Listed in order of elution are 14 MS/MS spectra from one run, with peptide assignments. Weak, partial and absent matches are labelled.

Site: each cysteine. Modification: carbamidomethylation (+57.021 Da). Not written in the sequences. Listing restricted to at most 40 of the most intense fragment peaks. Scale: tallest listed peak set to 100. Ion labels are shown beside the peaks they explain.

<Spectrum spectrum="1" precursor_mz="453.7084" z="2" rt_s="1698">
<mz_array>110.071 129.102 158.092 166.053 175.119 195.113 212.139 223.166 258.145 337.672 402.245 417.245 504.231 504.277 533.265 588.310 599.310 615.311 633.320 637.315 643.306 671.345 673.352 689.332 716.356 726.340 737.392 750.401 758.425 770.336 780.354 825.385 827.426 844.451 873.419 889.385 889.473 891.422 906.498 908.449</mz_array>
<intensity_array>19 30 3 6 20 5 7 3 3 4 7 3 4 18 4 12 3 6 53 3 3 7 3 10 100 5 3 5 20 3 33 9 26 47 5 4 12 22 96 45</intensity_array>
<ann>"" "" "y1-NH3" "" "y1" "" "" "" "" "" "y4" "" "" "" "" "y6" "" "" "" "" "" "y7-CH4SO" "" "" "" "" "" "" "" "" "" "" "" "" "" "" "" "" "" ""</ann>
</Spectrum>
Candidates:
#1 GNM[Oxidation]GEGAVR | 60%

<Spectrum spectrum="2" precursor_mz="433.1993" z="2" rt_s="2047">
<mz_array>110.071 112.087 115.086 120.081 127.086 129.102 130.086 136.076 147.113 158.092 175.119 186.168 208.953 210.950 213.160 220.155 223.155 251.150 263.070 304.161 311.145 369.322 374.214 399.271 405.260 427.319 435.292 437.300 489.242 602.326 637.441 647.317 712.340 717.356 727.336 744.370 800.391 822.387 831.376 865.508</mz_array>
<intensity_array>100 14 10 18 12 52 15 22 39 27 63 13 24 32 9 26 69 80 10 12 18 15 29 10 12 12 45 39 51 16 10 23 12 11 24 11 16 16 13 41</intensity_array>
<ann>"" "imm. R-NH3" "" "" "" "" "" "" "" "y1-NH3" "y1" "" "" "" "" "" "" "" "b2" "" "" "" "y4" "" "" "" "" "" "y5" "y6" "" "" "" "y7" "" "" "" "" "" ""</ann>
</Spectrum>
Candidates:
#1 M[Oxidation]DIDAAGR selected as M+1 | 99%

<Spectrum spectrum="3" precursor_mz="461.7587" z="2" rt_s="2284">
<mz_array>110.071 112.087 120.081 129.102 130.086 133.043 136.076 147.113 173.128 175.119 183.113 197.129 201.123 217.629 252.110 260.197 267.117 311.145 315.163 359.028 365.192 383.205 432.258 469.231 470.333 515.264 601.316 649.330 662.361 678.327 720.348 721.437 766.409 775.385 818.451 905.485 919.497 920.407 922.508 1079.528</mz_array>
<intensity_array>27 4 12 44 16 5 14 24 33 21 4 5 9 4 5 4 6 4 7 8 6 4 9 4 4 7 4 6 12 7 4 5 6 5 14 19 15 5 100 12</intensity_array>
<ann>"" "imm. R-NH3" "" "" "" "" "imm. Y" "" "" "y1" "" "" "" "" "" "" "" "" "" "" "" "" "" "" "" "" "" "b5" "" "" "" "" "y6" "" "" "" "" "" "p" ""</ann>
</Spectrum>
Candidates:
#1 RYEVTVR | 55%

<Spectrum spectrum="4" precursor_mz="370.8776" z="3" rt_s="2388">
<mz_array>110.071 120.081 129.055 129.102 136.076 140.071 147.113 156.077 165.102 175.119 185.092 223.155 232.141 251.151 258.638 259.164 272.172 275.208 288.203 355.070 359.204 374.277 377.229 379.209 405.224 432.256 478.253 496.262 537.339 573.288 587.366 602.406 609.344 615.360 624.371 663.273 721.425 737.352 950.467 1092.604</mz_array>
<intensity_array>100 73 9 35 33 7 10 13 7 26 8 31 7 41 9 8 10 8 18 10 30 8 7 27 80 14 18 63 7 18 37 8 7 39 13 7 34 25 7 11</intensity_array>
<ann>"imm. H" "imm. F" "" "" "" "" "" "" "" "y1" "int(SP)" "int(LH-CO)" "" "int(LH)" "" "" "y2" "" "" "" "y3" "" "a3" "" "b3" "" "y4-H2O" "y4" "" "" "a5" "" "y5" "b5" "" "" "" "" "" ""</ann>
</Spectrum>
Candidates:
#1 RTFPLHSPR | 70%
#2 RTFPIHSPR | 30%

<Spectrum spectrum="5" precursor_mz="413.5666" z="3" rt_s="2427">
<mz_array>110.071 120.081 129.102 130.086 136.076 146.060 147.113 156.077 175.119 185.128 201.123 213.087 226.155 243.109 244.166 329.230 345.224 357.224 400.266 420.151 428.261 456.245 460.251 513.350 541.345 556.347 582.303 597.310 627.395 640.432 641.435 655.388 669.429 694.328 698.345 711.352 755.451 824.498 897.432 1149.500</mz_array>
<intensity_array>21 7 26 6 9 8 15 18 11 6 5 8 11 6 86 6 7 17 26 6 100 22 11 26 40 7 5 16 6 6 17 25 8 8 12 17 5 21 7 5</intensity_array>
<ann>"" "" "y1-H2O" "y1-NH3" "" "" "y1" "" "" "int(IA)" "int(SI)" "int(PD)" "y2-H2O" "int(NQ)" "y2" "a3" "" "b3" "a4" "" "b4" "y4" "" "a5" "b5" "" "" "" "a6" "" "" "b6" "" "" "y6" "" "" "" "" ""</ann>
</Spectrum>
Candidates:
#1 RSIAINQPDPK | 99%

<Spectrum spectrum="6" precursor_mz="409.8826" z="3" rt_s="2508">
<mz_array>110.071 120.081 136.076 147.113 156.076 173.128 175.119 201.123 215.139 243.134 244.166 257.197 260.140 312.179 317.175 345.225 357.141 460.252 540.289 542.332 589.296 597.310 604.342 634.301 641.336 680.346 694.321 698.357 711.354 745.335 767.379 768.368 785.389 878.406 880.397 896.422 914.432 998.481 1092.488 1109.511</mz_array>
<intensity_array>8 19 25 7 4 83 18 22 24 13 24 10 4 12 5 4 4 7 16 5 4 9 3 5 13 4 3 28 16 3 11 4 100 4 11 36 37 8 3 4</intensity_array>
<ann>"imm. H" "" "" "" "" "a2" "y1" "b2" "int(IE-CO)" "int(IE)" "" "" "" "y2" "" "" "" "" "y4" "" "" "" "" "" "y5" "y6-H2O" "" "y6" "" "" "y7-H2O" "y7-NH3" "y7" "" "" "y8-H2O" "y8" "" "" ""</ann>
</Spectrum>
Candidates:
#1 SIIESGTEVHR | 99%

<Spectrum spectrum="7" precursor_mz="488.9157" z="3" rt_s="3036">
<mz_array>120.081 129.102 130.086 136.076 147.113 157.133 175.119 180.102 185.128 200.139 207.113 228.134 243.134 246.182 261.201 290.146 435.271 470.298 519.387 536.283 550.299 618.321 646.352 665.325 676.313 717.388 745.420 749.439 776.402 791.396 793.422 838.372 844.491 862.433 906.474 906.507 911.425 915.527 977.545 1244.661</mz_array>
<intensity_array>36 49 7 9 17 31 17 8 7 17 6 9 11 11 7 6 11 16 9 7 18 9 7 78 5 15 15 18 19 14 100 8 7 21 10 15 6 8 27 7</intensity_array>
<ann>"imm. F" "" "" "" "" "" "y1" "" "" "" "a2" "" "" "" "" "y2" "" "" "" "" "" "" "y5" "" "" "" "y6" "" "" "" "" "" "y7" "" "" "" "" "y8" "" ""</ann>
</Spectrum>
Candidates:
#1 FSEN[Deamidated]AAVVIKDDR | 85%

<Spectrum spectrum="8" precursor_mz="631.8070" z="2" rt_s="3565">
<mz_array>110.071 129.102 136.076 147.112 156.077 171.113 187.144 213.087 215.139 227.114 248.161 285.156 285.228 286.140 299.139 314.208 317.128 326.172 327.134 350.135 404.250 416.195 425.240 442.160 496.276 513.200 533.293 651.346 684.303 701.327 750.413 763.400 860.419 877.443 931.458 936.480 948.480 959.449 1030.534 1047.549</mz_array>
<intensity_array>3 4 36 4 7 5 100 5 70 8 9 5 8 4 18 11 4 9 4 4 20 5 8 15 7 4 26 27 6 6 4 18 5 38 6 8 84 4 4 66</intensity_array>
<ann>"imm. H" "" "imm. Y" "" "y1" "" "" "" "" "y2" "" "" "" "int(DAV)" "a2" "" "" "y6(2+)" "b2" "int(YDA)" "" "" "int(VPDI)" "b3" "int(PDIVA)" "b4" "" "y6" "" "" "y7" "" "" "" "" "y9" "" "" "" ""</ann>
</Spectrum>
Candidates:
#1 YYDAVPDIVAH | 99%

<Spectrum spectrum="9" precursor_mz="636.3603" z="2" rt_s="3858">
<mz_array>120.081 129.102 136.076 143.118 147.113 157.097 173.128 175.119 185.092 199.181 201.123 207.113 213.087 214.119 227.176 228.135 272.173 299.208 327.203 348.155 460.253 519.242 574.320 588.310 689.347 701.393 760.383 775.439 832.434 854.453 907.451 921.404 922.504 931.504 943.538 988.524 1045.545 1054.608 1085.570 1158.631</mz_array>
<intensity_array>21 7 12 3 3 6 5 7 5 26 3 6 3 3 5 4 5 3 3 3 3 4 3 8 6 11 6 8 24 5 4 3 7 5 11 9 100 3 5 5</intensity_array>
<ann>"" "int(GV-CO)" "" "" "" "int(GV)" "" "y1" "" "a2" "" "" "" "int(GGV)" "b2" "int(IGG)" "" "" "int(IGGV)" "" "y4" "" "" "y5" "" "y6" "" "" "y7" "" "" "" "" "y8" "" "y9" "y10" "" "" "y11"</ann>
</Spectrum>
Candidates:
#1 LIGGVMIQIGDR | 99%

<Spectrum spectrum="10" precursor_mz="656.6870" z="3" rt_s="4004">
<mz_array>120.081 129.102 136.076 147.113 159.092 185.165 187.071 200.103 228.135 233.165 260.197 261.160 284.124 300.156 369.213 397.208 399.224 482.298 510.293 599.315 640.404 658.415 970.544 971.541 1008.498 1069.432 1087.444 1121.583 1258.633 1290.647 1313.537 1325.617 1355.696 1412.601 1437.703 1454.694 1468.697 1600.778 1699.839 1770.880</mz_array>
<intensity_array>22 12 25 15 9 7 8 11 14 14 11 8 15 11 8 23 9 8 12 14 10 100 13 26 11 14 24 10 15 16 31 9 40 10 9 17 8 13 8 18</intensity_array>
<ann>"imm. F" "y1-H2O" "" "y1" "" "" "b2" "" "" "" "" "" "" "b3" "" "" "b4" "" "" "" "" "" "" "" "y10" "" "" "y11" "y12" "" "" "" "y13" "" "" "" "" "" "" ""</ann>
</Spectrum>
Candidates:
#1 GEIVTLPHIDGFVDGTAVK | 90%

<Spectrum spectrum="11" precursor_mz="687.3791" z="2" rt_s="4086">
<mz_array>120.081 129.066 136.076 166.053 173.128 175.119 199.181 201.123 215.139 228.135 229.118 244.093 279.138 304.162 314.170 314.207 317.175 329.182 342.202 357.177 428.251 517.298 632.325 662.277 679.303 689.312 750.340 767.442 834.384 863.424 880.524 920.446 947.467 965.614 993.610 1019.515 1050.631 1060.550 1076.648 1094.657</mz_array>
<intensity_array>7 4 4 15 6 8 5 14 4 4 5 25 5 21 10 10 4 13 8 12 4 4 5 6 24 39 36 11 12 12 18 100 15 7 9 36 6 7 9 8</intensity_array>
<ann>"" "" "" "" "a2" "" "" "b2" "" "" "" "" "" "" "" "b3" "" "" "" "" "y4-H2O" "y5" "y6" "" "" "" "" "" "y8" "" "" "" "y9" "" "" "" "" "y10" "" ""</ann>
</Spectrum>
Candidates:
#1 SLLLLSDN[Deamidated]ADALK | 90%

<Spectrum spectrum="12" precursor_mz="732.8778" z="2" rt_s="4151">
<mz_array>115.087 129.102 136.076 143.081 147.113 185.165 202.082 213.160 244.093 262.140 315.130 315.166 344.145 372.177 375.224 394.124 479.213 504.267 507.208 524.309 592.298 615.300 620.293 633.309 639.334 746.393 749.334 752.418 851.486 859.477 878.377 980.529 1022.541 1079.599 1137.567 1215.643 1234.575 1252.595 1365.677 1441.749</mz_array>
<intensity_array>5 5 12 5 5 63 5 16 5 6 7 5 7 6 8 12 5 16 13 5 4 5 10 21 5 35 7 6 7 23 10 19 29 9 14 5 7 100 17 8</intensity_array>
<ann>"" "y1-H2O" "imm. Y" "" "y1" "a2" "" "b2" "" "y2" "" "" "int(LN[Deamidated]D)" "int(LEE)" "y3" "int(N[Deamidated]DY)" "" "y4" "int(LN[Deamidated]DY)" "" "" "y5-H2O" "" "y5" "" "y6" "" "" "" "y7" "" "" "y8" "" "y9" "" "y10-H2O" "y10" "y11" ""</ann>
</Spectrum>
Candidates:
#1 VLN[Deamidated]DYLLEELDK | 99%

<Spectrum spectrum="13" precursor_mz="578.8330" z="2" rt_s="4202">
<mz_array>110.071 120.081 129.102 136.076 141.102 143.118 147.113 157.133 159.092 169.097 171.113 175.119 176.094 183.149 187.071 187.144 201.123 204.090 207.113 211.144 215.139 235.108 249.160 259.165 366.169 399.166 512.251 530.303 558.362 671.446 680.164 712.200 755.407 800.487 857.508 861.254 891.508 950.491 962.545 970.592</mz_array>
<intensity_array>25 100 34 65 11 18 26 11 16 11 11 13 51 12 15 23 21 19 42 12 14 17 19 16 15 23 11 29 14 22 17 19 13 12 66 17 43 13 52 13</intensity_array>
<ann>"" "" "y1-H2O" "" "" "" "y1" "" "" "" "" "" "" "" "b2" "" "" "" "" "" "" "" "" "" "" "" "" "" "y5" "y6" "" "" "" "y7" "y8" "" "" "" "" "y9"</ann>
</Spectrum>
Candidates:
#1 ADLGELANLIK | 99%

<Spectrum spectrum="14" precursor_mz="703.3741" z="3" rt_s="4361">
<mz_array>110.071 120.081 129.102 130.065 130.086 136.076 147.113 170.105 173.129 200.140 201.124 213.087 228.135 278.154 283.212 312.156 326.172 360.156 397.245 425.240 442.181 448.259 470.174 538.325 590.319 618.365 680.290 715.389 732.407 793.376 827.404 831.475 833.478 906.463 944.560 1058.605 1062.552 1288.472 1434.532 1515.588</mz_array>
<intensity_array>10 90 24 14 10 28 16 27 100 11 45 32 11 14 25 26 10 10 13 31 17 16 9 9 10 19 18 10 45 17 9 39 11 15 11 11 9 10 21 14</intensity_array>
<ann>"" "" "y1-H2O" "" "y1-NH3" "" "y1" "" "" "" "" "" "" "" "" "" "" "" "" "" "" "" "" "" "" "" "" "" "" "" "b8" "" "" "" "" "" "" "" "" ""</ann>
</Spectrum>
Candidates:
#1 APGMEIIDPQNDGIAILVGGK | 45%
#2 AKEELTSLGIEVEVYGKDK | 20%

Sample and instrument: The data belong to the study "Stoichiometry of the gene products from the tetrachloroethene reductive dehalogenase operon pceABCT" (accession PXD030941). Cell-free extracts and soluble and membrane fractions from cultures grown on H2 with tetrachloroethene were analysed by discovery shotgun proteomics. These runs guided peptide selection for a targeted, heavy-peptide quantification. Protein cleavage by trypsin. Source instrument: Orbitrap Exploris 480.